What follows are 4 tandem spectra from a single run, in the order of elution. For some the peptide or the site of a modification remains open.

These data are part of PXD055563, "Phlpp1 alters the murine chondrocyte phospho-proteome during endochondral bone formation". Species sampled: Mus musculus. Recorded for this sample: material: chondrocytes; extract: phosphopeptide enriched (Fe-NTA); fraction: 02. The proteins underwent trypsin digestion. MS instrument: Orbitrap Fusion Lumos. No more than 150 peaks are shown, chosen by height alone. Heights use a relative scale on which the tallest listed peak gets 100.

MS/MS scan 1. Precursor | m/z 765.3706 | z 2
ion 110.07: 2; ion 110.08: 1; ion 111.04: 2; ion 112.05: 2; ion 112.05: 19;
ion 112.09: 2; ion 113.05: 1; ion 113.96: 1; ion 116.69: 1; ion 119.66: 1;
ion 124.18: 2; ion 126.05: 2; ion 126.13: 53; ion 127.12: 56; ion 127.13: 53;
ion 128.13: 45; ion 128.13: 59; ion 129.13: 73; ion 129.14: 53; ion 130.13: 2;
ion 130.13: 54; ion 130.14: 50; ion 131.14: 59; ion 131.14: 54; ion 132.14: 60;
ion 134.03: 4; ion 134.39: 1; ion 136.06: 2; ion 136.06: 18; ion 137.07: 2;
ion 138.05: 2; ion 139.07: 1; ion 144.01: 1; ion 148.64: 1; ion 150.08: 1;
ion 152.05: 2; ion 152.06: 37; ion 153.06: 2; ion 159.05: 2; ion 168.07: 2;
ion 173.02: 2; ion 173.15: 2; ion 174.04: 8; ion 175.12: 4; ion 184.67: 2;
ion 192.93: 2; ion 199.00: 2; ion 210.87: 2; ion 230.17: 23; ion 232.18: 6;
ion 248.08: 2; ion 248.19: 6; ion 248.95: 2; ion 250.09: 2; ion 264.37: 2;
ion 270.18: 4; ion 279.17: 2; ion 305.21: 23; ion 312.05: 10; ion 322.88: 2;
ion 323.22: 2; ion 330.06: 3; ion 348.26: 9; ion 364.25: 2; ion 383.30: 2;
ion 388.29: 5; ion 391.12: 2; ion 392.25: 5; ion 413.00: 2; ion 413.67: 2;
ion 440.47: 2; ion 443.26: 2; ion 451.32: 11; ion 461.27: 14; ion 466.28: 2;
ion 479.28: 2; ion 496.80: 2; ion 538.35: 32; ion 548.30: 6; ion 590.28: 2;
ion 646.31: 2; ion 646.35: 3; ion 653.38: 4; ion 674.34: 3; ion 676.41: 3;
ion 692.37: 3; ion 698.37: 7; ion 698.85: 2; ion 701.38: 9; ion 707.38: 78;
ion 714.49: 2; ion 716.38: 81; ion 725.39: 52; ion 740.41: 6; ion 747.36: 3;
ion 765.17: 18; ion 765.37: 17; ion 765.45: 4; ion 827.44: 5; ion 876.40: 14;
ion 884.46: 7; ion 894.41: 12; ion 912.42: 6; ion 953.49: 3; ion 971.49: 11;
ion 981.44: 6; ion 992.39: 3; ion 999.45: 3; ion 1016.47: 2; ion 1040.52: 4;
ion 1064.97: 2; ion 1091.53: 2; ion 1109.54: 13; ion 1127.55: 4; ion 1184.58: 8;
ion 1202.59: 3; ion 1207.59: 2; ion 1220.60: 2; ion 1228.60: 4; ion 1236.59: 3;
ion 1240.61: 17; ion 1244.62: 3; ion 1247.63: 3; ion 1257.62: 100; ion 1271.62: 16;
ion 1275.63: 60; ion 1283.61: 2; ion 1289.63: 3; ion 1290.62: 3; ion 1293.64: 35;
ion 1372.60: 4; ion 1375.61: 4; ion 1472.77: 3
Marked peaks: 126.13 -> tag reporter, 127.12 -> tag reporter, 127.13 -> tag reporter, 128.13 -> tag reporter, 128.13 -> tag reporter, 129.13 -> tag reporter, 129.14 -> tag reporter, 130.13 -> tag reporter, 130.13 -> tag reporter, 130.14 -> tag reporter, 131.14 -> tag reporter, 131.14 -> tag reporter, 132.14 -> tag reporter, 305.21 -> whole tag, 364.25 -> a1, 392.25 -> b1, 451.32 -> y1, 461.27 -> b2-H3PO4, 538.35 -> y2, 548.30 -> b3-H3PO4, 653.38 -> y3, 716.38 -> precursor-H3PO4²⁺, 740.41 -> y4, 765.37 -> precursor²⁺, 827.44 -> y5, 884.46 -> y6, 894.41 -> b7-H3PO4, 953.49 -> y7-H2O, 971.49 -> y7, 981.44 -> b8-H3PO4, 992.39 -> b7, 1040.52 -> y8-H3PO4
Sequence: [+304.2071]-SS[+79.9663]SGSSDSK[+304.2071] (0.65) / [+304.2071]-SSS[+79.9663]GSSDSK[+304.2071] (0.35)
Precursor neutral mass: 1528.727 Da

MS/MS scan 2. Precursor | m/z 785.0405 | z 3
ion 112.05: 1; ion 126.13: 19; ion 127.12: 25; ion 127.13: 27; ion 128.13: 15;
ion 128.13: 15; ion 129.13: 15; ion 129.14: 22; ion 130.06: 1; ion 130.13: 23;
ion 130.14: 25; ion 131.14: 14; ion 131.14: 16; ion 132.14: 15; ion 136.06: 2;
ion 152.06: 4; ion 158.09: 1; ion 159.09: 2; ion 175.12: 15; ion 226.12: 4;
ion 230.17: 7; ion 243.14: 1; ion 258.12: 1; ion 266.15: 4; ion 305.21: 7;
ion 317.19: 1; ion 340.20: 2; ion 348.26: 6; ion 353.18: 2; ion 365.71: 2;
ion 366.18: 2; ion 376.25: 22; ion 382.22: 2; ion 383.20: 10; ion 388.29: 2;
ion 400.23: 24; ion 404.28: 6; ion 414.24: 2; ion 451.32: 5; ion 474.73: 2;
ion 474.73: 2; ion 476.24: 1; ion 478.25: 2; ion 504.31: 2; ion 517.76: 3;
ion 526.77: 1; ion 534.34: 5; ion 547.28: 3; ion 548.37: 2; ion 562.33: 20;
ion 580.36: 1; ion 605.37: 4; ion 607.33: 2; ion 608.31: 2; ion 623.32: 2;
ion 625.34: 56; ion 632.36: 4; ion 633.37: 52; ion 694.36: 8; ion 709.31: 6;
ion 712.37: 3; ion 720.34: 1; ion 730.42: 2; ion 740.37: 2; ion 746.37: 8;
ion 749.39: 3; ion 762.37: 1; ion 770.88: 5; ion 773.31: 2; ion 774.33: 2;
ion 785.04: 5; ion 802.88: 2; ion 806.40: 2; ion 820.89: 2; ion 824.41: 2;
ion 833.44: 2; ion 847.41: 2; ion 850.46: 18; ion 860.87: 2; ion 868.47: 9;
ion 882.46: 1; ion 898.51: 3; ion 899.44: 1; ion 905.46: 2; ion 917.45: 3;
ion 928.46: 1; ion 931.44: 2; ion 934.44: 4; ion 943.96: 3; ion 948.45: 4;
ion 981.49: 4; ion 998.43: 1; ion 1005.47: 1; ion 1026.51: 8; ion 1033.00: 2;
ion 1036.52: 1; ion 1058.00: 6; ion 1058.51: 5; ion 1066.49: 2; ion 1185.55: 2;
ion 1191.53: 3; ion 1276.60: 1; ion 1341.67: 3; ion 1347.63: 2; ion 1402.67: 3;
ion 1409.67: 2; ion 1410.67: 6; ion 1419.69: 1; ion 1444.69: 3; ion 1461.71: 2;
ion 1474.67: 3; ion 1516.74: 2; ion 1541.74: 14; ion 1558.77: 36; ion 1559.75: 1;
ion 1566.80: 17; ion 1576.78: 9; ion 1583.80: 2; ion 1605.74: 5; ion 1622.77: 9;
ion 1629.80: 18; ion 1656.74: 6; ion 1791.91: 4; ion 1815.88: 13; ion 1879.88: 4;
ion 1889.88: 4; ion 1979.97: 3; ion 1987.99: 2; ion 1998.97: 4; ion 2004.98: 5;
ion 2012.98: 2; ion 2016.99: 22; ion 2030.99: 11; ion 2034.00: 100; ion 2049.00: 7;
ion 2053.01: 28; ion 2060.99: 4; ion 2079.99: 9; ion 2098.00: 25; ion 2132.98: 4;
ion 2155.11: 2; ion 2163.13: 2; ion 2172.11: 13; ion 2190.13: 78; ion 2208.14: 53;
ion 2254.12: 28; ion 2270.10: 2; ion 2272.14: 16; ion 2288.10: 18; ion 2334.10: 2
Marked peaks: 126.13 -> tag reporter, 127.12 -> tag reporter, 127.13 -> tag reporter, 128.13 -> tag reporter, 128.13 -> tag reporter, 129.13 -> tag reporter, 129.14 -> tag reporter, 130.13 -> tag reporter, 130.14 -> tag reporter, 131.14 -> tag reporter, 131.14 -> tag reporter, 132.14 -> tag reporter, 158.09 -> y1-NH3, 159.09 -> immonium W, 175.12 -> y1, 266.15 -> internal-APP, 305.21 -> whole tag, 348.26 -> a1, 353.18 -> internal-PPAS, 376.25 -> b1, 382.22 -> y3-H2O, 383.20 -> y3-NH3, 400.23 -> y3, 474.73 -> y7²⁺, 534.34 -> a2, 562.33 -> b2, 605.37 -> a3, 608.31 -> y5-NH3, 625.34 -> y5, 633.37 -> b3, 694.36 -> y6-H3PO4, 730.42 -> b4, 774.33 -> y6-H2O, 785.04 -> precursor³⁺, 847.41 -> y16-H3PO4²⁺, 850.46 -> y7-H3PO4, 860.87 -> y15²⁺, 898.51 -> b6, 928.46 -> b15-H3PO4²⁺, 1036.52 -> y9-H3PO4, 1341.67 -> b11-CH4SO, 1622.77 -> y15-H3PO4, 1656.74 -> y15-CH4SO, 1879.88 -> y17-H3PO4, 1889.88 -> b15-CH4SO
Sequence: [+304.2071]-AWAPPASSM[+15.9949]ADRS[+79.9663]PQPQR (0.80) / [+304.2071]-AWAPPAS[+79.9663]SM[+15.9949]ADRSPQPQR (0.10) / [+304.2071]-AWAPPASS[+79.9663]M[+15.9949]ADRSPQPQR (0.05)
Precursor neutral mass: 2352.100 Da

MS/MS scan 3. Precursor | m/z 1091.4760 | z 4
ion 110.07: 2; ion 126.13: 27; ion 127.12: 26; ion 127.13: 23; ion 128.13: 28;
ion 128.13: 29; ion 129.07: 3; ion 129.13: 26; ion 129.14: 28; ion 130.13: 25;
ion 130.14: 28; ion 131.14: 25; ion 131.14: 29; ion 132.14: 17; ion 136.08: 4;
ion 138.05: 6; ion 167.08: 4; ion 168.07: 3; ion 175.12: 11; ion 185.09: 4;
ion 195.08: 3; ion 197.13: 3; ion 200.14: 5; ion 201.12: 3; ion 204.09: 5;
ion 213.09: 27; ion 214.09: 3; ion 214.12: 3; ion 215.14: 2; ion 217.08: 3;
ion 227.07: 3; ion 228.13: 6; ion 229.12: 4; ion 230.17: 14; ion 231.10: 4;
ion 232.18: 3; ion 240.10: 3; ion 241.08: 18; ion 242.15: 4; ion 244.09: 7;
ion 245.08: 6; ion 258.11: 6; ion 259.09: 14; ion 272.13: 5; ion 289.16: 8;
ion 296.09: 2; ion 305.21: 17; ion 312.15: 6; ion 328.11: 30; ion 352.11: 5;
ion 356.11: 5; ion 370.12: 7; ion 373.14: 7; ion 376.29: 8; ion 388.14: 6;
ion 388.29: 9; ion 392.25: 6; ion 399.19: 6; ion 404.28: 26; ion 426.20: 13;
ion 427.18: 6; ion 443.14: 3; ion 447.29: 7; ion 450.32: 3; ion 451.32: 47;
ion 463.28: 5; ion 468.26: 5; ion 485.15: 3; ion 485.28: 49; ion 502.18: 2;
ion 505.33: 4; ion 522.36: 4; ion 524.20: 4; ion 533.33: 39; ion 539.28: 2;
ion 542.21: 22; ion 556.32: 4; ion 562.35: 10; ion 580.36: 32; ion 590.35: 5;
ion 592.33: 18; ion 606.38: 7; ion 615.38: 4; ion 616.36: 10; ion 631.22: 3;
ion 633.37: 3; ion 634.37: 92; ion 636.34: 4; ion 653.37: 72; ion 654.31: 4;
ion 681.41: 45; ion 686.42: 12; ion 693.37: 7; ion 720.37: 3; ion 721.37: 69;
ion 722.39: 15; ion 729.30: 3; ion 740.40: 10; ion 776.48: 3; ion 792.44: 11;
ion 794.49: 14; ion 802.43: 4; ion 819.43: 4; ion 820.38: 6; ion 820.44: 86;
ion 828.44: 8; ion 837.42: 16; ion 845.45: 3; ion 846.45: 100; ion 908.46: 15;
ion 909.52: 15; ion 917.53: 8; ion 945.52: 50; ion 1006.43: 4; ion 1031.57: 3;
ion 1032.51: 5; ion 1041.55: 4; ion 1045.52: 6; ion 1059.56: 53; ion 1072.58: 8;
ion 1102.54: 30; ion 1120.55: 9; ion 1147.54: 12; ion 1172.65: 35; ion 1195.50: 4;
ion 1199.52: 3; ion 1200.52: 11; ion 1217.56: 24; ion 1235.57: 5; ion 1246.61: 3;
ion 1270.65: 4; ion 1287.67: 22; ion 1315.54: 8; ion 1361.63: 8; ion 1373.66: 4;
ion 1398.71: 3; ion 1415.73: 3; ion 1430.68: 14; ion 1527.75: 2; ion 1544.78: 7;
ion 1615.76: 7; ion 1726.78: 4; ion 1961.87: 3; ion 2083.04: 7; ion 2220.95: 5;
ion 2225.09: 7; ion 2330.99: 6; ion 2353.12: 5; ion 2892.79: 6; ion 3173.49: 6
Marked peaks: 126.13 -> tag reporter, 127.12 -> tag reporter, 127.13 -> tag reporter, 128.13 -> tag reporter, 128.13 -> tag reporter, 129.13 -> tag reporter, 129.14 -> tag reporter, 130.13 -> tag reporter, 130.14 -> tag reporter, 131.14 -> tag reporter, 131.14 -> tag reporter, 132.14 -> tag reporter, 136.08 -> immonium Y, 305.21 -> whole tag, 312.15 -> internal-VPD, 328.11 -> internal-PDD, 392.25 -> b1, 427.18 -> internal-VPDD, 451.32 -> y1, 463.28 -> b2, 542.21 -> internal-PDDVD, 562.35 -> y2-H2O, 580.36 -> y2, 592.33 -> b3, 681.41 -> y3, 693.37 -> a4, 721.37 -> b4, 776.48 -> y4-H2O, 792.44 -> a5, 794.49 -> y4, 802.43 -> b5-H2O, 820.44 -> b5, 909.52 -> y5, 1032.51 -> b7, 1072.58 -> y6, 1147.54 -> b8, 1246.61 -> b9, 1361.63 -> b10, 2225.09 -> b15
Sequence: [+304.2071]-SAEEVPDDVDMEGNK[+304.2071]ES[+79.9663]DDS[+79.9663]DEEYDLTEK[+304.2071] (0.95)
Precursor neutral mass: 4361.875 Da

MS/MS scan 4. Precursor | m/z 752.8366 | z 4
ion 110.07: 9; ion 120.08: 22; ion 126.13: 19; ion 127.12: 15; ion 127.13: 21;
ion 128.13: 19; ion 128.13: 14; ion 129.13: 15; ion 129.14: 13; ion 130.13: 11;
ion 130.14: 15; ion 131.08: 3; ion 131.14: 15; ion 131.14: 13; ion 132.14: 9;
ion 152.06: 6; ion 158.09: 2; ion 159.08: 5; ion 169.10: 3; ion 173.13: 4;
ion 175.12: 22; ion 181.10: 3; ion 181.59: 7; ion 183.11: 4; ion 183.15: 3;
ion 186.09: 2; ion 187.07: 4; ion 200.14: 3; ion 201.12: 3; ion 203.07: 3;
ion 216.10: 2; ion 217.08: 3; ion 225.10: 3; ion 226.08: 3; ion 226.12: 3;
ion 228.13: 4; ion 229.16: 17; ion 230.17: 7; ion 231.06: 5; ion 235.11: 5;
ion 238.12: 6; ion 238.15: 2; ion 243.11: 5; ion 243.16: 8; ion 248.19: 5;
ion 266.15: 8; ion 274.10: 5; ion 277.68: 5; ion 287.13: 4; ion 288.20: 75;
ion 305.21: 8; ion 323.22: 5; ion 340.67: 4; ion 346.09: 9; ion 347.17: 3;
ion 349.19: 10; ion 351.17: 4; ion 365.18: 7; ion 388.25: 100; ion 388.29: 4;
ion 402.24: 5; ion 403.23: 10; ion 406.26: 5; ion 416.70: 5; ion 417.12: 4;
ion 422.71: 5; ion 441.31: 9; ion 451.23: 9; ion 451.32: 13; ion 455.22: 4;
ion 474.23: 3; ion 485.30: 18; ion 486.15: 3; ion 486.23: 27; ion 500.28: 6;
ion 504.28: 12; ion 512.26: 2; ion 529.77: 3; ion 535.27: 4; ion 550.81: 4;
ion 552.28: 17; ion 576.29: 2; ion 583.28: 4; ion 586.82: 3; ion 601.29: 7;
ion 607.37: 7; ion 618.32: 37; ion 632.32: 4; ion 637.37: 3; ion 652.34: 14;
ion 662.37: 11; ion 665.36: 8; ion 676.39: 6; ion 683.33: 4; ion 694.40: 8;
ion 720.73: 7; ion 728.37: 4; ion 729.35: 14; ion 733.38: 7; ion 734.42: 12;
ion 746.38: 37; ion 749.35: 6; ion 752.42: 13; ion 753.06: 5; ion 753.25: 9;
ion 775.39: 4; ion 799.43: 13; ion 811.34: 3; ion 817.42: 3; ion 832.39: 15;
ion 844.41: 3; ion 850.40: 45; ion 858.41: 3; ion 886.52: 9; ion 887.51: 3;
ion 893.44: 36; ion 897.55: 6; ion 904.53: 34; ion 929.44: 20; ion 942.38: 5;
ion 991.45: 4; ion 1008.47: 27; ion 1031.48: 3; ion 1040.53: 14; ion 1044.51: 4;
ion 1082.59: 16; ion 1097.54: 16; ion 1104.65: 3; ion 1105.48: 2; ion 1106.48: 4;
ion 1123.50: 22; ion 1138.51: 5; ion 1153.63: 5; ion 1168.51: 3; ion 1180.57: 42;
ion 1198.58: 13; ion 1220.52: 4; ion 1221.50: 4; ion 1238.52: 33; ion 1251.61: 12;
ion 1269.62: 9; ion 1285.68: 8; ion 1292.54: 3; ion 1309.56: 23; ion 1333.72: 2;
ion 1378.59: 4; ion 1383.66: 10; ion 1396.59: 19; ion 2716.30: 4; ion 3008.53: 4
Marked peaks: 120.08 -> immonium F, 126.13 -> tag reporter, 127.12 -> tag reporter, 127.13 -> tag reporter, 128.13 -> tag reporter, 128.13 -> tag reporter, 129.13 -> tag reporter, 129.14 -> tag reporter, 130.13 -> tag reporter, 130.14 -> tag reporter, 131.08 -> internal-SA-CO, 131.14 -> tag reporter, 131.14 -> tag reporter, 132.14 -> tag reporter, 158.09 -> y1-NH3, 159.08 -> internal-SA, 169.10 -> internal-PA, 173.13 -> internal-LS-CO, 175.12 -> y1, 183.11 -> internal-LS-H2O, 186.09 -> internal-AN, 187.07 -> internal-AD, 200.14 -> internal-NL-CO, 201.12 -> internal-LS, 203.07 -> internal-DD-CO, 216.10 -> internal-NT, 217.08 -> internal-TD, 228.13 -> internal-NL, 231.06 -> internal-DD, 243.11 -> internal-QN, 266.15 -> internal-PPA, 274.10 -> internal-SAD, 287.13 -> internal-TAN, 288.20 -> y2, 305.21 -> whole tag, 346.09 -> internal-DDD, 365.18 -> y6-NH3²⁺, 403.23 -> y3, 417.12 -> internal-ADDD, 455.22 -> internal-PATAN, 485.30 -> b2-H3PO4, 486.23 -> b1, 504.28 -> y4, 552.28 -> internal-PPATAN, 583.28 -> b2, 601.29 -> y5-NH3, 618.32 -> y5, 652.34 -> a3, 728.37 -> y6-H2O, 729.35 -> y6-NH3, 746.38 -> y6, 749.35 -> b4-H3PO4, 850.40 -> b5-H3PO4, 893.44 -> y7, 991.45 -> y8-NH3, 1008.47 -> y8, 1044.51 -> b7-H3PO4, 1105.48 -> y9-H2O, 1106.48 -> y9-NH3, 1123.50 -> y9, 1220.52 -> y10-H2O, 1221.50 -> y10-NH3, 1238.52 -> y10, 1292.54 -> y11-NH3, 1309.56 -> y11, 1378.59 -> y12-H2O, 1396.59 -> y12
Sequence: [+304.2071]-T[+79.9663]PPS[+79.9663]TPPATANLSADDDFQNTDLR (0.70) / [+304.2071]-T[+79.9663]PPST[+79.9663]PPATANLSADDDFQNTDLR (0.30)
Precursor neutral mass: 3007.317 Da